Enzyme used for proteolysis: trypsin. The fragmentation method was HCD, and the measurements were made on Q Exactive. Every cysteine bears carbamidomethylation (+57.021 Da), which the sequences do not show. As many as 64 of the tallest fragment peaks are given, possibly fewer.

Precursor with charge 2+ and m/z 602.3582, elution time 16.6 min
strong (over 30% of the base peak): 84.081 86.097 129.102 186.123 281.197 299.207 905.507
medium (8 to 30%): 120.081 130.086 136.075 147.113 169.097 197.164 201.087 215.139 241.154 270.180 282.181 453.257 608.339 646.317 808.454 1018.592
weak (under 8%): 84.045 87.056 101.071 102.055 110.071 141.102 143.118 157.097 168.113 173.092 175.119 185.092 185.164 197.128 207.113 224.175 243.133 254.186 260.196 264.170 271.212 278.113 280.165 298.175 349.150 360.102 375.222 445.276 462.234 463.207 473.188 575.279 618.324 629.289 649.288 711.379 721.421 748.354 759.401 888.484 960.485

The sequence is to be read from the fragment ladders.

Precursor m/z 602.3582, charge 2+, neutral mass 1202.702 Da.

y series (read from the C-terminus; start 19.018, water plus a proton):
y1 147.113: +128.095 = K
y2 260.196: +113.083 = L/I
y4 445.276: +185.080 = possibly A + N, or G + Q (order not shown)
y5 608.339: +163.063 = Y
y6 721.421: +113.082 = L/I
y7 808.454: +87.033 = S
y8 905.507: +97.053 = P
y9 1018.592: +113.085 = L/I
From the last y ion to the intact peptide (MH+): 185.12 = possibly G + K (order not shown)

b series, N-terminal residue first, counted from a proton (1.007):
b2 186.123: +185.116 = possibly G + K (order not shown)
b3 299.207: +113.084 = L/I

That gives <185.116>LPSLY<185.080>LK; these steps do not settle the rest. Leu and Ile weigh the same, so both are written L.

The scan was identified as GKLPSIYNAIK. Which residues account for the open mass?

- GK: calculated 185.116, observed 185.116
- NA: calculated 185.080, observed 185.080
Calculated mass 1202.702 Da; observed 1202.702 Da.

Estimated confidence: near certain
Peak labels: 147.113 y1+, 260.196 y2+, 445.276 y4+, 608.339 y5+, 721.421 y6+, 808.454 y7+, 905.507 y8+, 453.257 y8++, 1018.592 y9+, 186.123 b2+, 299.207 b3+, 129.102 y1-H2O+, 130.086 y1-NH3+, 888.484 y8-NH3+, 168.113 b2-H2O+, 169.097 b2-NH3+, 281.197 b3-H2O+, 282.181 b3-NH3+, 271.212 a3+, 157.097 int PS-CO, 185.092 int PS, 278.113 int YN, 280.165 int LPS-H2O, 298.175 int LPS, 349.150 int YNA, 462.234 int IYNA, 575.279 int PSIYN, 646.317 int PSIYNA, 84.081 imm(K-NH3), 86.097 imm(L/I), 87.056 imm(N), 136.075 imm(Y)